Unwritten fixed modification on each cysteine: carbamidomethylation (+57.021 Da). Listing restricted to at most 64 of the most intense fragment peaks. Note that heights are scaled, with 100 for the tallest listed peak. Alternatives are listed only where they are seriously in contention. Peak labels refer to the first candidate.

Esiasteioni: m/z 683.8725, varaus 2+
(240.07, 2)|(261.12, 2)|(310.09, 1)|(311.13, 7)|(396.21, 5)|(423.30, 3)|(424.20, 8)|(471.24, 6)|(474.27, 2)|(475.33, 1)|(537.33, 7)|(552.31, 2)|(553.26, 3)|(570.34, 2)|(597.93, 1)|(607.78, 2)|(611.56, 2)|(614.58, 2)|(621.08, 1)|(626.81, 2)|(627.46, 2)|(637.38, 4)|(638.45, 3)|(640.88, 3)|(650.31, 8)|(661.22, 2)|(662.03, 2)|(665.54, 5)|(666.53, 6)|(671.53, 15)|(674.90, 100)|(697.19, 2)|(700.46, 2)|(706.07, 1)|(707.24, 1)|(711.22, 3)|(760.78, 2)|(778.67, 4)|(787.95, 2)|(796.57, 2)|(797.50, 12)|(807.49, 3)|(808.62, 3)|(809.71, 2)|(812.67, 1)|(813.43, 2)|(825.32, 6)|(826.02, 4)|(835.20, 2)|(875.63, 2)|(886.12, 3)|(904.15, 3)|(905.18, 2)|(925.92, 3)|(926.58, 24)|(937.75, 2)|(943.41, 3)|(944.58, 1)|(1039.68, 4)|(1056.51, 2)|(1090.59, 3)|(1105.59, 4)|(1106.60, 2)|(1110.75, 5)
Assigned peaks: 311.13 [b_3-NH3]; 424.20 [b_4-NH3]; 537.33 [y_4]; 552.31 [b_5-H2O]; 553.26 [b_5-NH3]; 570.34 [b_5]; 674.90 [p-H2O^2]; 700.46 [b_6-NH3]; 797.50 [y_6]; 813.43 [b_7-NH3]; 926.58 [y_7]; 1039.68 [y_8]; 1090.59 [b_9-NH3]; 1110.75 [y_9]
Candidate: QQAIEFINYLK
Posterior probability: 0.99
Calculated monoisotopic mass: 1365.7293 Da
Precursor error: +0.9 ppm
Share of listed intensity explained: 55%
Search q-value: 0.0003
Neutral mass: 1365.730 Da

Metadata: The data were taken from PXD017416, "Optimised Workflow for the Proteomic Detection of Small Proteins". Organism: Bacillus subtilis subsp. subtilis str. 168. Recorded for this sample: strain: 168 trp+; material: cells; extract: trypsin digest; method: LTQ Orbitrap Elite, CID. The protein sample was treated with trypsin for digestion. Fragmentation by CID. Expect fragment mass errors of up to 0.5 m/z.